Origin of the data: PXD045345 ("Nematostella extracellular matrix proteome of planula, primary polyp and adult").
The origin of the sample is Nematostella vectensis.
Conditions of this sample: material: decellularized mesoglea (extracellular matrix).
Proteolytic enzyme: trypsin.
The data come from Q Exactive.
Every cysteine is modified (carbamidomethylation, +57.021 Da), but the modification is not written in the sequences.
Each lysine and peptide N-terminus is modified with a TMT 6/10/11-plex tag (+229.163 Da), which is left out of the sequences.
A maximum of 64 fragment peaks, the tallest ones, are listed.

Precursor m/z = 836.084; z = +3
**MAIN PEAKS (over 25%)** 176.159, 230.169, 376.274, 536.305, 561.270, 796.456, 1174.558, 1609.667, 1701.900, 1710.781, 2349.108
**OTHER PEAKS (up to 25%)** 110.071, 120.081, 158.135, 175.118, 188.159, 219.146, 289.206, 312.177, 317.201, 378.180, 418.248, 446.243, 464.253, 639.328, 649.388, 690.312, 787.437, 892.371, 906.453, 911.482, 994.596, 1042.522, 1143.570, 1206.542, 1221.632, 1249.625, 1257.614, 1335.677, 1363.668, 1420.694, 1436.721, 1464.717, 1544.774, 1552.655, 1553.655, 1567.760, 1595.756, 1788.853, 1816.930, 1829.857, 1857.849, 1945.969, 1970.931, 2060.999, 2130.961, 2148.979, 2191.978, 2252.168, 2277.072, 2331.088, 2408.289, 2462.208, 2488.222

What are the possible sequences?
SEDEDSKNTMDFLCK
How sure: near certain
Other possibilities: none found

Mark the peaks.
y1 = 376.274, y2 = 536.305, y3 = 649.388, y4 = 796.456, y5 = 911.482, y6 = 1042.522, y7 = 1143.570, y8 = 1257.614, y10 = 1701.900, y11 = 1816.930, y12 = 1945.969, y13 = 2060.999, b1 = 317.201, b2 = 446.243, b3 = 561.270, b4 = 690.312, b6 = 892.371, b7 = 1249.625, b8 = 1363.668, b9 = 1464.717, b10 = 1595.756, b11 = 1710.781, b12 = 1857.849, b13 = 1970.931, b14 = 2130.961, a1 = 289.206, a2 = 418.248, a7 = 1221.632, a8 = 1335.677, a9 = 1436.721, a10 = 1567.760, a12 = 1829.857, F immonium = 120.081, tag ion = 230.169

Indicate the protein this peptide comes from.
PCI domain-containing protein (NEMVEDRAFT_v1g20376, A7S347), residues 486 to 500.

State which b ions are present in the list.
b1, b2, b3, b4, b6, b7, b8, b9, b10, b11, b12, b13 and b14.